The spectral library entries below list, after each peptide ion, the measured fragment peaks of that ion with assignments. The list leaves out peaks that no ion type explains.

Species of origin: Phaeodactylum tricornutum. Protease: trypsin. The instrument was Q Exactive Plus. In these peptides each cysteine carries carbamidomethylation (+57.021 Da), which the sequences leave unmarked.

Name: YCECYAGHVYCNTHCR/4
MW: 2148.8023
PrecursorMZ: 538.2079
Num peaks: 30
158.092 10 y1-17
175.118 100 y1
266.123 30 AGH internal
294.153 10 GHV internal
296.107 43 a2
324.101 30 b2
335.148 30 y2
365.189 13 AGHV internal
395.136 8 CYA internal
424.168 7 y6^2
450.109 11 CEC internal
458.864 7 y11^3
472.207 46 y3
497.184 8 y7-17^2
505.701 14 y7^2
555.229 24 y8^2
573.257 29 y4
614.759 8 y9-18^2
623.761 31 y9^2
652.268 12 y10^2
652.766 14 y10^2 13C
679.283 11 y11-17^2
687.299 30 y5
687.789 23 y11^2
688.293 32 y11^2 13C
769.326 28 y12^2
847.318 50 y6
849.331 26 y13^2
1010.391 86 y7
1109.453 48 y8
Reliability: very strong, 99%

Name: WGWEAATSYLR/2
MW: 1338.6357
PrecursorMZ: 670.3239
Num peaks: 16
102.055 19 imm(E)
112.087 6 imm(R-17)
136.075 55 imm(Y)
158.092 7 y1-17
159.091 100 imm(W)
175.118 45 y1
244.107 11 b2
271.176 3 y2-17
288.202 6 y2
639.343 14 y5
710.378 23 y6
781.418 33 y7
892.445 7 y8-18
910.457 33 y8
1096.532 7 y9
1153.559 20 y10
Reliability: very strong, 99%